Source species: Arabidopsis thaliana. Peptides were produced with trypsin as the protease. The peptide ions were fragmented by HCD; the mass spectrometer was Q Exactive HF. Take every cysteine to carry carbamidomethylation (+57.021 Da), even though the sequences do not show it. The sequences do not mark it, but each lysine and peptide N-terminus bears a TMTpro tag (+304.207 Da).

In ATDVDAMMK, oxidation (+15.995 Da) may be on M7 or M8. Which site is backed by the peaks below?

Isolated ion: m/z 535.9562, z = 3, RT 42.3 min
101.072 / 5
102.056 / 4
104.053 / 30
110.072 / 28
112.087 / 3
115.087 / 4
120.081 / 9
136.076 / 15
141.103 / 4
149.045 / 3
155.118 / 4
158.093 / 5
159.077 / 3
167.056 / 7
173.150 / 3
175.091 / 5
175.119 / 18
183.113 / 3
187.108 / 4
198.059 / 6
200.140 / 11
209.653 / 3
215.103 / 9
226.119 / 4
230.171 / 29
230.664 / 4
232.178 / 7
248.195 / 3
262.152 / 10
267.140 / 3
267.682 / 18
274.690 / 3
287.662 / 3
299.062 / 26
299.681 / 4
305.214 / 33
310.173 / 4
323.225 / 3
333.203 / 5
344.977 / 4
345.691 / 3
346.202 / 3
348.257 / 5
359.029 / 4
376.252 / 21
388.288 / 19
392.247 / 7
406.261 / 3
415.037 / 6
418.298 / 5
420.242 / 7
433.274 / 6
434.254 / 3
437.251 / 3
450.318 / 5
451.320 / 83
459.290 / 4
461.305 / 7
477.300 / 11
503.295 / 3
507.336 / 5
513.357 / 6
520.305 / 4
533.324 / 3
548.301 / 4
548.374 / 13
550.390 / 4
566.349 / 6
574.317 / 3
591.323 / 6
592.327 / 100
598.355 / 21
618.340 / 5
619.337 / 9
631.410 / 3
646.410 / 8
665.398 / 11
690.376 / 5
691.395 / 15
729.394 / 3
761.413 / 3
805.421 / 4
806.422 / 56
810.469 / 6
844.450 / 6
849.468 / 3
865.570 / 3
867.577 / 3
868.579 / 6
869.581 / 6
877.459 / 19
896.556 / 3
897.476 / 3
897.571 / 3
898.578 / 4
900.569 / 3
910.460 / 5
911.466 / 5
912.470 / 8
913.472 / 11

The signal assigned to y2^2+ at 299.681 and y2 at 598.355 is compatible with M8 and not with M7. Site = M8; peptide = ATDVDAMM[Oxidation]K.

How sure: 99%
Labelled peaks: 104.053 imm. M; 267.682 y2-CH4SO^2+; 299.681 y2^2+; 305.214 cleaved tag; 348.257 a1; 376.252 b1; 451.320 y1; 459.290 b2-H2O; 477.300 b2; 574.317 b3-H2O; 592.327 b3; 598.355 y2; 665.398 y3-CH4SO; 691.395 b4; 729.394 y3; 806.422 b5; 849.468 a6; 877.459 b6